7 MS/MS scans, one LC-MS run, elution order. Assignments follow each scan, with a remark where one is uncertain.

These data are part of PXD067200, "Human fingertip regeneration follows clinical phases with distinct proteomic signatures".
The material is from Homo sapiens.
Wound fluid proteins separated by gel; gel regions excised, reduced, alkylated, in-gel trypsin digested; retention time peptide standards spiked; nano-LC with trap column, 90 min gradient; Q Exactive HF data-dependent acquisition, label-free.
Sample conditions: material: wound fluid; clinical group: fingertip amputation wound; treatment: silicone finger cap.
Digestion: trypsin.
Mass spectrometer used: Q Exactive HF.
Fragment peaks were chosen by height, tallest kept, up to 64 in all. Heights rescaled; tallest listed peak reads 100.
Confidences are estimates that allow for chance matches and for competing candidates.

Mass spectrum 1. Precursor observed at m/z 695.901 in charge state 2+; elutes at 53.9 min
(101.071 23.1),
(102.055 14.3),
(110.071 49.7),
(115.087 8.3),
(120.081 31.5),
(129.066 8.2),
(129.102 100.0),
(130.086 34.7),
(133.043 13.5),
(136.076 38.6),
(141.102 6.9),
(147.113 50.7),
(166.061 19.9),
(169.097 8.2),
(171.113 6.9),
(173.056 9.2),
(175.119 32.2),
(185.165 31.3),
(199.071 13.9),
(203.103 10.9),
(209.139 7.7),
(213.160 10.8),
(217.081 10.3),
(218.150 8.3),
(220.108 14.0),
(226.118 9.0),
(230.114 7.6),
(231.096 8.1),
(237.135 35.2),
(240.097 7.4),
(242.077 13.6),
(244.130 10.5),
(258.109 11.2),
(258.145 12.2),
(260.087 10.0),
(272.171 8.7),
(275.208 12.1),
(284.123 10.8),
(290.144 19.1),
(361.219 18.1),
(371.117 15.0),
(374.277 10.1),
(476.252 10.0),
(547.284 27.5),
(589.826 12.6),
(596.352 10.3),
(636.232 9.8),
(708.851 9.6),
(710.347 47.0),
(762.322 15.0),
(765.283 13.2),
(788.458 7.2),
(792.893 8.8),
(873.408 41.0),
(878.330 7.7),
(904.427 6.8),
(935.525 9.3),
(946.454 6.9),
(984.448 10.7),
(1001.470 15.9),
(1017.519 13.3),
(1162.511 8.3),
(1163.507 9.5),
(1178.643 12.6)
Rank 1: LVDKFLED[Carbamidomethyl]VKK, 0.40 / LVDKFLE[Carbamidomethyl]DVKK, 0.35 / something else, 0.25
Localization is not certain.
Identified fragments, assuming the first: y1-H2O at 129.102 | y1 at 147.113 | y1-NH3 at 130.086 | imm(F) at 120.081 | a2 at 185.165 | imm(E) at 102.055 | b8 at 1017.519 | y9++ at 589.826 | y9 at 1178.643 | y2 at 275.208 | b2 at 213.160 | y3 at 374.277 | y7 at 935.525 | y6 at 788.458

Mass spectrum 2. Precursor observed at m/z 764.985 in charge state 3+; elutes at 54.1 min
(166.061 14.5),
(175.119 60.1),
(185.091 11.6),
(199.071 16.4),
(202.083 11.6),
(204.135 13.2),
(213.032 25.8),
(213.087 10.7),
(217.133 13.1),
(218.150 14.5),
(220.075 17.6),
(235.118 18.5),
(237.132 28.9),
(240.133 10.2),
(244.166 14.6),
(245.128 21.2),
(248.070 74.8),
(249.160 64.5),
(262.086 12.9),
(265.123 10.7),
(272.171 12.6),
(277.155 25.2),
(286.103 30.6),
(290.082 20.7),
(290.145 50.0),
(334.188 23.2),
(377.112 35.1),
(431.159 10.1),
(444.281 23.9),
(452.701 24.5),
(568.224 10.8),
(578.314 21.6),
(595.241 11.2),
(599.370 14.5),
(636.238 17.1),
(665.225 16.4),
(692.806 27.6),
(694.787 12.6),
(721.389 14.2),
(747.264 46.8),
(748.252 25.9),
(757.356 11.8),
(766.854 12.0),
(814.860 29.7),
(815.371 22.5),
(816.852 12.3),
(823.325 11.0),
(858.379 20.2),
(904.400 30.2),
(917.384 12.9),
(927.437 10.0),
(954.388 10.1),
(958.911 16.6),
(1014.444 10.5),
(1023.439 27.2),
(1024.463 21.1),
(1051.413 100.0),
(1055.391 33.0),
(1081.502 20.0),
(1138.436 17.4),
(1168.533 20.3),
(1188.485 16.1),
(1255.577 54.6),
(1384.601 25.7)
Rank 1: SC[Carbamidomethyl]ESNSPFPVHPGT[Formyl]AEC[Carbamidomethyl]C[Carbamidomethyl]TK, 0.35 / something else, 0.65
Identified fragments: y9 at 1051.413 | b2 at 248.070 | b3 at 377.112 | y14++ at 814.860 | y12++ at 692.806 | y18++ at 1023.439 | y12 at 1384.601 | PVH internal at 334.188 | y15++ at 858.379 | a2 at 220.075 | y17++ at 958.911 | b6 at 665.225 | y10 at 1188.485 | y4 at 568.224 | y18-H2O++ at 1014.444

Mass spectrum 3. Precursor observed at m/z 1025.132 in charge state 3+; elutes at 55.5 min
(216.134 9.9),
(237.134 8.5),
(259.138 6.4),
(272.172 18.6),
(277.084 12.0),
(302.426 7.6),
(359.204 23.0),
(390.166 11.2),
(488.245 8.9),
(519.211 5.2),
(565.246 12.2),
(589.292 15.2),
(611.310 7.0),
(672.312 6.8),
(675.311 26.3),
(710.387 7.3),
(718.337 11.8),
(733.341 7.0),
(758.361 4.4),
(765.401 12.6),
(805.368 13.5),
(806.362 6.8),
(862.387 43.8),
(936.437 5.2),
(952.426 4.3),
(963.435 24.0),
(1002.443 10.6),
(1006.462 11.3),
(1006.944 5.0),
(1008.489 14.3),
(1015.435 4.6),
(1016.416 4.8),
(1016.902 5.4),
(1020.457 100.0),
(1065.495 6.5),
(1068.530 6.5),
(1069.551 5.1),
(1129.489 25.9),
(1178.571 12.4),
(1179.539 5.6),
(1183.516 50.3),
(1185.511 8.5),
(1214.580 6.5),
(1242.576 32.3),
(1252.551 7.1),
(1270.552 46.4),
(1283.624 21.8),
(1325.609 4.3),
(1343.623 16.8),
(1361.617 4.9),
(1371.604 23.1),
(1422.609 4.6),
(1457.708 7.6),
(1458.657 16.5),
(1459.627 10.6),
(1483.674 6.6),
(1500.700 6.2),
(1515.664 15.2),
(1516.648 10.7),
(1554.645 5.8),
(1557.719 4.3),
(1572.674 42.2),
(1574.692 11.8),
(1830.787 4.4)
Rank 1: M[Oxidation]ELERPGGNEITRGGSTSYGTGSETESPR picked at isotope +2, 0.90
Identified fragments: y10 at 1020.457 | y11 at 1183.516 | y12 at 1270.552 | y8 at 862.387 | y16 at 1572.674 | b11 at 1242.576 | b5 at 675.311 | b10 at 1129.489 | y9 at 963.435 | y13 at 1371.604 | y3 at 359.204 | y2 at 272.172 | b12 at 1343.623 | y5 at 589.292 | y15 at 1515.664 | y7 at 805.368 | b11-CH4SO at 1178.571 | b10++ at 565.246 | b2 at 277.084 | y6 at 718.337 | b3 at 390.166 | y10-H2O at 1002.443 | y4 at 488.245 | y12-H2O at 1252.551 | b5-CH4SO at 611.310 | b12++ at 672.312 | a11 at 1214.580 | b10-CH4SO at 1065.495 | y16-H2O at 1554.645 | b4 at 519.211 | b18-NH3++ at 936.437 | b12-H2O at 1325.609

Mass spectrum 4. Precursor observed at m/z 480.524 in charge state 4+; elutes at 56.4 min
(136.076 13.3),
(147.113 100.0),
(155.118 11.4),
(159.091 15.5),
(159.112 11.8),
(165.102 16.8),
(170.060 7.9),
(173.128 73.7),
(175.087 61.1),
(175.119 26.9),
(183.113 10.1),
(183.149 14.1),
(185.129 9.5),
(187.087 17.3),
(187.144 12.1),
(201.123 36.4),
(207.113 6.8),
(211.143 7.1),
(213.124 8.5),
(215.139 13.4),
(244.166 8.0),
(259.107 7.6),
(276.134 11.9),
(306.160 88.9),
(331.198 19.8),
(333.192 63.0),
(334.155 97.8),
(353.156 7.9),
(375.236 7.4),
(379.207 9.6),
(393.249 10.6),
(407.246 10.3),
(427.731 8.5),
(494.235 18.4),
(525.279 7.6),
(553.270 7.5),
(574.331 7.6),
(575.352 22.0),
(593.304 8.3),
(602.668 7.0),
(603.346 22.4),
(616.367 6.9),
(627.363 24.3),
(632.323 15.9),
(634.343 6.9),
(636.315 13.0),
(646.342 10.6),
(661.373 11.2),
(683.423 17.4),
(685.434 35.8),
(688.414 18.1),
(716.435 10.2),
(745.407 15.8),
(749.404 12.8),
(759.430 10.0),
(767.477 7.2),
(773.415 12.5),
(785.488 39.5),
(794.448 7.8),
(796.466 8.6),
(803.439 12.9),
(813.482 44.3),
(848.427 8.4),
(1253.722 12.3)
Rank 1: LSINTHPSQKPLS[Formyl]ITVR, 0.60 / LSINTHPS[Formyl]QKPLSITVR, 0.25 / something else, 0.15
Localization is not certain.
Identified fragments, assuming the first: a2 at 173.128 | y7 at 813.482 | b2 at 201.123 | y1 at 175.119 | y11++ at 627.363 | y5 at 603.346 | b7-H2O at 745.407 | y14++ at 803.439 | y11 at 1253.722 | y7++ at 407.246 | y6 at 716.435 | b2-H2O at 183.113 | NTH internal at 353.156 | y3 at 375.236 | y16+++ at 602.668

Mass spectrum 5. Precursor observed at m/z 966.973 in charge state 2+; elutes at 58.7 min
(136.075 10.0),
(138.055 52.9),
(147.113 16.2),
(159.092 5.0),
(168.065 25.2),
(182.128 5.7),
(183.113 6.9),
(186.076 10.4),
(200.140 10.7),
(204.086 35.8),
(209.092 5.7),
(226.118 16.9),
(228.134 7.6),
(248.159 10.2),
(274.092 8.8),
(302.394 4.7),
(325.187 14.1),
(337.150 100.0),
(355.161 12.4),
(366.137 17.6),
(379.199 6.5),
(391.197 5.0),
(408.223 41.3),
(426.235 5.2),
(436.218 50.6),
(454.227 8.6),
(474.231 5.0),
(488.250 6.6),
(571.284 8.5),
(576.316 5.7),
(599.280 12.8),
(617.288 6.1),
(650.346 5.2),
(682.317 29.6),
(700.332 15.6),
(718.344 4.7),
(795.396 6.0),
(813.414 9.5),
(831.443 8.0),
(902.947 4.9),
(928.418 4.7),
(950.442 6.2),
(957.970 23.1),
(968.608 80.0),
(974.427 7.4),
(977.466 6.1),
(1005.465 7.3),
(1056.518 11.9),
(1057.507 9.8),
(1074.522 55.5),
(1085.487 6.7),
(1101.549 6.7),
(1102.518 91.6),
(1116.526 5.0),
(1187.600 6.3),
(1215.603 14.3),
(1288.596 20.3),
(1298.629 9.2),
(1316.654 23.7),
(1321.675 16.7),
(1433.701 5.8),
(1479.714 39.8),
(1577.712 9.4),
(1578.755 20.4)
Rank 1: EPQVYTLPPS[Formyl]REEMTK, 0.80 / something else, 0.20
Identified fragments: b3-H2O at 337.150 | y9 at 1102.518 | b4-H2O at 436.218 | y12 at 1479.714 | y11 at 1316.654 | precursor-H2O++ at 957.970 | y13 at 1578.755 | PQ internal at 226.118 | y1 at 147.113 | b6-H2O at 700.332 | y10 at 1215.603 | PQV internal at 325.187 | b5-H2O at 599.280 | b3 at 355.161 | QV-CO internal at 200.140 | y2 at 248.159 | imm(Y) at 136.075 | b7-H2O at 813.414 | y11-H2O at 1298.629 | b4 at 454.227 | QV internal at 228.134 | y8 at 1005.465 | y9-NH3 at 1085.487 | PQVY internal at 488.250 | y3 at 379.199 | b5 at 617.288 | b2-H2O at 209.092 | a4 at 426.235 | QVY internal at 391.197 | b6 at 718.344

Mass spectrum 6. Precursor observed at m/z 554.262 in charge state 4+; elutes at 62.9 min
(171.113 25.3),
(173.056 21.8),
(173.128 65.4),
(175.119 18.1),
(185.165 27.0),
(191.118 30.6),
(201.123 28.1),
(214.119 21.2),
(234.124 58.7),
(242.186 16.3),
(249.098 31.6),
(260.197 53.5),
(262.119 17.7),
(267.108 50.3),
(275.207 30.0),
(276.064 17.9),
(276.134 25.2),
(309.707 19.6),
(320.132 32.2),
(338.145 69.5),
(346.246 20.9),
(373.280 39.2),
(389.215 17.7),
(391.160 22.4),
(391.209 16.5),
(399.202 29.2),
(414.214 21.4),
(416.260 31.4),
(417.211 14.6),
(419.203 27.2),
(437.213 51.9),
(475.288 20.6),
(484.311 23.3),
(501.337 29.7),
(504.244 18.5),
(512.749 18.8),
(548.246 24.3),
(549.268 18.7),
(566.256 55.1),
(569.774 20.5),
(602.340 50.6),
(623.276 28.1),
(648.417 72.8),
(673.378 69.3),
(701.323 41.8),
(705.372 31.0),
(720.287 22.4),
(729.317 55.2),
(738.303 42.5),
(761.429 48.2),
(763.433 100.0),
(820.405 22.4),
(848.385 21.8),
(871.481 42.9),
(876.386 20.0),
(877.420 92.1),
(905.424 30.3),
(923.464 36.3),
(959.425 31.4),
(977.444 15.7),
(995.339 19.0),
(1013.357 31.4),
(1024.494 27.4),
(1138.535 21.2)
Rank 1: LYHS[Formyl]EAFTVNFGDTEEAKK, 0.60 / LYHSEAFT[Formyl]VNFGDTEEAKK, 0.25 / something else, 0.15
Localization is not certain.
Identified fragments, assuming the first: y8 at 877.420 | b6 at 729.317 | a6 at 701.323 | b8-H2O at 959.425 | y6 at 705.372 | y2 at 275.207 | y9 at 1024.494 | y7 at 820.405 | b3 at 414.214 | y10 at 1138.535 | y3 at 346.246 | y4 at 475.288 | y10++ at 569.774 | b7 at 876.386 | y9++ at 512.749 | y9-NH3++ at 504.244 | b8 at 977.444

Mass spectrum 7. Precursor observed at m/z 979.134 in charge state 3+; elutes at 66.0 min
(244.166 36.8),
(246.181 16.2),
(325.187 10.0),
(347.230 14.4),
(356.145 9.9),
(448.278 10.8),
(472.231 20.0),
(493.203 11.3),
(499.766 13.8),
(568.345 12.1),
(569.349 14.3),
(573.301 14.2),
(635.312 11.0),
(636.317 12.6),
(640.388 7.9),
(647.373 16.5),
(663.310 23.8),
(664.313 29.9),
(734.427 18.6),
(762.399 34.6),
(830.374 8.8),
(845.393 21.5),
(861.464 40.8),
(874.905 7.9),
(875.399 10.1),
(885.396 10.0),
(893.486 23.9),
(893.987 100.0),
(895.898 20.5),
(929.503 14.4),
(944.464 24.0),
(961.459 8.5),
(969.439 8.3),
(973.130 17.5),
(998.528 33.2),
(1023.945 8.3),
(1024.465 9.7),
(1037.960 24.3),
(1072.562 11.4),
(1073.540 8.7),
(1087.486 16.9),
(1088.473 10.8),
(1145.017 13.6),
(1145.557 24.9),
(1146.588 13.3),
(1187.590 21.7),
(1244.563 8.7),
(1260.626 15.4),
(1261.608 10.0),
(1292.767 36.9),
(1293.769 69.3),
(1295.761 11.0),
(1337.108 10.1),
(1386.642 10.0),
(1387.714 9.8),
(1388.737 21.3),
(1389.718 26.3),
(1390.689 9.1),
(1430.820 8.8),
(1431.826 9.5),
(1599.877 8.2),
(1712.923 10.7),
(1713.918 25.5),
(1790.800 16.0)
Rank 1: no peptide assigned